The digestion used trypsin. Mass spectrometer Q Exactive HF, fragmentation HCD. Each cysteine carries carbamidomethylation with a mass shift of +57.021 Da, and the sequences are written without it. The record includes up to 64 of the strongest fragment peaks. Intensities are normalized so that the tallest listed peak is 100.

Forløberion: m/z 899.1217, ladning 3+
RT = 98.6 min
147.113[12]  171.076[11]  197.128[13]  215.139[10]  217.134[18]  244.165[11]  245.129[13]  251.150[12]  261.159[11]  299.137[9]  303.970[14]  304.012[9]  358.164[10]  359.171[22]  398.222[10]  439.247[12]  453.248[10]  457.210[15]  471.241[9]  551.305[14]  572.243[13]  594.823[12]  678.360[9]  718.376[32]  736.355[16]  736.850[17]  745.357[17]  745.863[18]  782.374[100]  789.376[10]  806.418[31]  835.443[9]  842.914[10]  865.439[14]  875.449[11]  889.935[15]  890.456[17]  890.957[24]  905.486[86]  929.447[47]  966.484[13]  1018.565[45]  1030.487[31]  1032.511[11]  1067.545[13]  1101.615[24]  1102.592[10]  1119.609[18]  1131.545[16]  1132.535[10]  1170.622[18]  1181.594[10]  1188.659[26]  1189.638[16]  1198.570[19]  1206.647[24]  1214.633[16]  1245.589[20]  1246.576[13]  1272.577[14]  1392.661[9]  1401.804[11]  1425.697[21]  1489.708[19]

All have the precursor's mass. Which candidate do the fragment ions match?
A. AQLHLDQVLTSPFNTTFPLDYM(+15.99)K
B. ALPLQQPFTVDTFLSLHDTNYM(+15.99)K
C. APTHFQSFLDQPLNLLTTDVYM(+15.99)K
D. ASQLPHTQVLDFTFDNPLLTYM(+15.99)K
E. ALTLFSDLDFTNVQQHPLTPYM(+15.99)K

It's A: AQLHLDQVLTSPFNTTFPLDYM(+15.99)K. Matched fragment ions of the b and y series: 18 for A, 2 for B, 4 for C, 2 for D and 3 for E.

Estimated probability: 99%
Interpreted peaks: 147.113: y1, 457.210: y3, 572.243: y4, 782.374: y6, 929.447: y7, 1030.487: y8, 1131.545: y9, 1245.589: y10, 1392.661: y11, 1489.708: y12, 745.357: y12^2, 678.360: b6, 806.418: b7, 905.486: b8, 453.248: b8^2, 1018.565: b9, 1119.609: b10, 1206.647: b11, 718.376: y6-CH4SO, 1067.545: y9-CH4SO, 1181.594: y10-CH4SO, 736.355: y12-H2O^2, 736.850: y12-NH3^2, 1101.615: b10-H2O, 1102.592: b10-NH3, 551.305: b10-H2O^2, 1188.659: b11-H2O, 1189.638: b11-NH3, 594.823: b11-H2O^2, 875.449: b16-NH3^2, 197.128: internal-LT-H2O, 215.139: internal-LT, 217.134: internal-PF-CO, 245.129: internal-PF, 251.150: internal-LH, 359.171: internal-PFN, 745.863: y12^2+i